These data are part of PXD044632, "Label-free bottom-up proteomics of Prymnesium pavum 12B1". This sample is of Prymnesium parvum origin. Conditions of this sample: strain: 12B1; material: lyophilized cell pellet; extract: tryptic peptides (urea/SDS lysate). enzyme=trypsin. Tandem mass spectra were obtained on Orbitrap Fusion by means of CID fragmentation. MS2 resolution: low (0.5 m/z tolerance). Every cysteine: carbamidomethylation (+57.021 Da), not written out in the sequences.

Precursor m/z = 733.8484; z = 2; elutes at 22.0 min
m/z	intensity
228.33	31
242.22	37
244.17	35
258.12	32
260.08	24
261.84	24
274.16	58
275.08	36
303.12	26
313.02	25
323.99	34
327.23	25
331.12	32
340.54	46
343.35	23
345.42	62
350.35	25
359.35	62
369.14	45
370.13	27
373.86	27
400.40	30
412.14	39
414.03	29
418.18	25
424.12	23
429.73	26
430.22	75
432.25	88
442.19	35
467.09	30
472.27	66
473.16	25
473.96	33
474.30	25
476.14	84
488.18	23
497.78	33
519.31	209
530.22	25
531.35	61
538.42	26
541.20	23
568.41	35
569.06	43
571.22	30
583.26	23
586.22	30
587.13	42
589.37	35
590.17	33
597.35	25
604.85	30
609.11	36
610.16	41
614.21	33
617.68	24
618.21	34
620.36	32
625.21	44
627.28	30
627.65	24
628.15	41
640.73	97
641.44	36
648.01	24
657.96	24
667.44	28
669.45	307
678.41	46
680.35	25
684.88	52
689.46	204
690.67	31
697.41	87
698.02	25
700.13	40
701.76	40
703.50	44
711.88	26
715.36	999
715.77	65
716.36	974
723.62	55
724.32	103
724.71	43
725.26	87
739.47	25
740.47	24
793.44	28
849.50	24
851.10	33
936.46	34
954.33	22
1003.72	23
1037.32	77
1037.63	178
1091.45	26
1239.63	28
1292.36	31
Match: ADAGDPSNAHTAAIR (prob. 99%)
Modifications: none
Theoretical neutral mass: 1465.6910 Da
Precursor mass error: -5.9 ppm
Explained intensity: 15%
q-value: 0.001
Protein: CRAL-TRIO domain-containing protein (AB1Y20_015182, A0AB34K009)
Location: 325-339
Protein's organism: Prymnesium parvum
Observed mass: 1465.682 Da
Residues whose order the peaks leave open: A1-D2, G4-D5, P6-S7, A9-H10, T11-A12, A13-R15
Ions assigned:
mz,ion
519.31,y10++ or b11++
689.46,y14-H2O++
1037.63,y10
640.73,y13++
359.35,y3
531.35,y5
412.14,b5-H2O
936.46,b10
614.21,b7
258.12,b3
1091.45,b12-NH3
739.47,y7